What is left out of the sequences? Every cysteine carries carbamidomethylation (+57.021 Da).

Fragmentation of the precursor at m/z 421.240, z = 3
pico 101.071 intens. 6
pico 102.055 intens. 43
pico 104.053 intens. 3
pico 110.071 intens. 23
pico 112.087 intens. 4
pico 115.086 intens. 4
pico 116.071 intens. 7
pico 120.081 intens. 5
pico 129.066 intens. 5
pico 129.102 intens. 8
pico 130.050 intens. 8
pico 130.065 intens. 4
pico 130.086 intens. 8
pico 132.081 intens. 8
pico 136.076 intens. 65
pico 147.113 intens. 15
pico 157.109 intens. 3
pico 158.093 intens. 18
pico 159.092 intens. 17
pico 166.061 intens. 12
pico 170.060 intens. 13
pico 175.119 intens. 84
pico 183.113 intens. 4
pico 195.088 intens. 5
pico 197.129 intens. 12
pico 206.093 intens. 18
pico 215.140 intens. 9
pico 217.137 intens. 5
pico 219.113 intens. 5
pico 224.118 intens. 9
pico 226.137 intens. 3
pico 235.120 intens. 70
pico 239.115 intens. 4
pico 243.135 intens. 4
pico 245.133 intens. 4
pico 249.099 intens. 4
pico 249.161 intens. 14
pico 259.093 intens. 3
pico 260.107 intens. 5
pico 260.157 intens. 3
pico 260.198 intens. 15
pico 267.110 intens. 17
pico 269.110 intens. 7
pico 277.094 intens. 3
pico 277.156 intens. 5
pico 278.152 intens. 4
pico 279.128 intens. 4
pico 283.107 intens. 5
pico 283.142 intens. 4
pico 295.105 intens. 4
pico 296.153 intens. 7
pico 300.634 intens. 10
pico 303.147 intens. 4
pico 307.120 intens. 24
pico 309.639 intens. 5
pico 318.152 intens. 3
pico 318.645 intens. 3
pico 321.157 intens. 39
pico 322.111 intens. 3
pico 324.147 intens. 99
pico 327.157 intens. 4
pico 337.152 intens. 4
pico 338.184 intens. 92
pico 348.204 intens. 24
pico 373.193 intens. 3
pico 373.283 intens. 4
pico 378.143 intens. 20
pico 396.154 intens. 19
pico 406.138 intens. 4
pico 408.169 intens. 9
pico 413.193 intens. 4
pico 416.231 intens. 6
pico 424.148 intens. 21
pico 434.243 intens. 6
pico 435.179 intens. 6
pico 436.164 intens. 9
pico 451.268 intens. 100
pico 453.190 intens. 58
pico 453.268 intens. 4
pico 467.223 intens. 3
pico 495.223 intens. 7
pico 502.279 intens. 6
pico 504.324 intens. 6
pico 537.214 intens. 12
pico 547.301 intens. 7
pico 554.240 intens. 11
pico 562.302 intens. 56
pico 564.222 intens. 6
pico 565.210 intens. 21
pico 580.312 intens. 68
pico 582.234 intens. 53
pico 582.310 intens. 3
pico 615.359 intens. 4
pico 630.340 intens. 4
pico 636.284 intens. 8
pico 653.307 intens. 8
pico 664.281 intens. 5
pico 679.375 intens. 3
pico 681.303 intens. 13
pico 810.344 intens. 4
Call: PHLPGQQMILK
Probability correct: 90%
Mods: none; Formula: C57H96N16O14S; Calculated mass: 1260.7013 Da; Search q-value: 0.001; Residues whose order the peaks leave open: P1-H2, P4-G5
Annotation: 147.113 -> y(1); 260.198 -> y(2); 373.283 -> y(3); 504.324 -> y(4); 235.120 -> b(2); 348.204 -> b(3); 502.279 -> b(5); 630.340 -> b(6); 129.102 -> y(1)-H2O; 130.086 -> y(1)-NH3; 615.359 -> y(5)-NH3; 101.071 -> imm. Q; 104.053 -> imm. M; 110.071 -> imm. H

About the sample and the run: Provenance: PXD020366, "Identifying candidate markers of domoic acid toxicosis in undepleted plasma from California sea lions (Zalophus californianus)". This one is from Zalophus californianus. Conditions of this sample: material: plasma, undepleted. Cleavage enzyme: trypsin. MS instrument: Orbitrap Fusion Lumos.